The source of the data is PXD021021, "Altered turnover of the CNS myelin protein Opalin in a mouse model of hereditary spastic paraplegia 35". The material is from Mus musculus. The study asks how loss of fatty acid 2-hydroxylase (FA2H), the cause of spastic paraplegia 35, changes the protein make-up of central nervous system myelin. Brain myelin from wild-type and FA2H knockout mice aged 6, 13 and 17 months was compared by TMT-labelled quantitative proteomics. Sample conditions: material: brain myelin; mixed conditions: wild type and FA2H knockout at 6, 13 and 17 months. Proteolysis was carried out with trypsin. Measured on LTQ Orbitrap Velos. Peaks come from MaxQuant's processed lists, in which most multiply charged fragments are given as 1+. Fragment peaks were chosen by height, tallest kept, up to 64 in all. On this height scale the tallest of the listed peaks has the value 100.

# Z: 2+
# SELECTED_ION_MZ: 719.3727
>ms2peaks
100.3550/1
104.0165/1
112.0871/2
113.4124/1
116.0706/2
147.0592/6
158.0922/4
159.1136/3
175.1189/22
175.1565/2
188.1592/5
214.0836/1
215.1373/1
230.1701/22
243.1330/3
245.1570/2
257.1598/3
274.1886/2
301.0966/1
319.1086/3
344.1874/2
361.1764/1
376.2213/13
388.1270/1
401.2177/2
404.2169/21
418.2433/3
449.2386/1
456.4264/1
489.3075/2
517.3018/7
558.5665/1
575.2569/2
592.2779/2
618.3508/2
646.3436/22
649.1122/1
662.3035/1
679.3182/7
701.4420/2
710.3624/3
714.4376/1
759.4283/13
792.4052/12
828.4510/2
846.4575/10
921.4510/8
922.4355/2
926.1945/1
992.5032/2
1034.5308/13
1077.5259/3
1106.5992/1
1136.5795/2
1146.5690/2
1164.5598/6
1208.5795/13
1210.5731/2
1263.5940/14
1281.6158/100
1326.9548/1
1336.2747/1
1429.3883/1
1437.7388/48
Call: (+229.16)-C(+71.04)IELSC(+71.04)GSVR (prob. 99%)
Mods: a TMT 6/10/11-plex tag on the N-terminus, propionamide on C1 and propionamide on C6
Precursor mass error: -0.7 ppm
Explained intensity: 59%
Cleavages seen: 9 of 9
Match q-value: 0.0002
Species: Mus musculus
Stretches of unproven order: none
Explained peaks:
y1 +R	175.1189
y2 +V	274.1886
y4 +GS	418.2433
y6 +SC(+71.04)	679.3182
y7 +L	792.4052
y8 +E	921.4510
y9 +I	1034.5308
b1 +(+229.16)-C(+71.04)	404.2169
b2 +I	517.3018
b3 +E	646.3436
b4 +L	759.4283
b5 +S	846.4575
b7 +C(+71.04)G	1077.5259
b8 +S	1164.5598
y1-NH3	158.0922
y2-NH3	257.1598
y4-NH3	401.2177
y5-NH3	575.2569
b5-H2O	828.4510
a1	376.2213
a2	489.3075
a3	618.3508
precursor-H2O++	710.3624
precursor	1437.7388
int(IE-CO)	215.1373
int(IE)	243.1330
int(SC(+71.04)G-H2O)	301.0966
int(SC(+71.04)G)	319.1086
imm R-NH3	112.0871
whole tag	230.1701